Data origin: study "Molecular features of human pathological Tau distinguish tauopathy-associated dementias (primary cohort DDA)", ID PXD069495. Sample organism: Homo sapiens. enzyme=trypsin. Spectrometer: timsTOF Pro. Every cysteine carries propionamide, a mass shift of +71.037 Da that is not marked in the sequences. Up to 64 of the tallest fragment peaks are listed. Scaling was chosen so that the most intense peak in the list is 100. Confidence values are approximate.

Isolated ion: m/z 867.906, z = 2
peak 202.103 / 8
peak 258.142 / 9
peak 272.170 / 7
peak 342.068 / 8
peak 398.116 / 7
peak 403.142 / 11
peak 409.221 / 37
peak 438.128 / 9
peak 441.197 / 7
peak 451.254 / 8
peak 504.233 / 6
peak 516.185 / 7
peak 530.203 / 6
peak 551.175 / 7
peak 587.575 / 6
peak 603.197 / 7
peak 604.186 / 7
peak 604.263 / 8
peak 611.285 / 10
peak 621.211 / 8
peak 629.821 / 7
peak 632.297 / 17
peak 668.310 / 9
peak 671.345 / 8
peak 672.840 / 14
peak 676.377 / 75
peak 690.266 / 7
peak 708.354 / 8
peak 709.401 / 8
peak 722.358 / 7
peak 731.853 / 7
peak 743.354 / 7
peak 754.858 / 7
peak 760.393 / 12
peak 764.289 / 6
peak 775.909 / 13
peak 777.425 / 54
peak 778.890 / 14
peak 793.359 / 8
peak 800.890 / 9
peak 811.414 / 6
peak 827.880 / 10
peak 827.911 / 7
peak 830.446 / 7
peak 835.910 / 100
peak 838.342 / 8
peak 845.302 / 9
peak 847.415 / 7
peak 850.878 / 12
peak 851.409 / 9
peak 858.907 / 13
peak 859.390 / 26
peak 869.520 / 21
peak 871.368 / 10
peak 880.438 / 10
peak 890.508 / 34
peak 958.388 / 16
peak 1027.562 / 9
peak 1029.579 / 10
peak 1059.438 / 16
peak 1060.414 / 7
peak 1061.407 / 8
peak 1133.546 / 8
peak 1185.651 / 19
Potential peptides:
1) NNCM(+15.99)ASHLTPAVYAR, 0.99
Chemical formula: C72H115N23O23S2
Theoretical neutral mass: 1733.7978 Da
Intensity explained: 50%
Bonds covered: 7 of 14
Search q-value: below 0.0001
From protein: Creatine kinase U-type, mitochondrial (CKMT1A, P12532)
Residues: 60-74
Taxon: Homo sapiens
Termini: one end was not made by the enzyme
Annotation: {"b3": 403.142, "y3": 409.221, "b5-H2O": 603.197, "b5-NH3": 604.186, "b5": 621.211, "y6": 676.377, "y7-NH3": 760.393, "y7": 777.425, "precursor-CH4SO^2": 835.910, "b7": 845.302, "precursor-H2O^2": 858.907, "precursor-NH3^2": 859.390, "y8": 890.508, "b8": 958.388, "y9": 1027.562, "b9": 1059.438}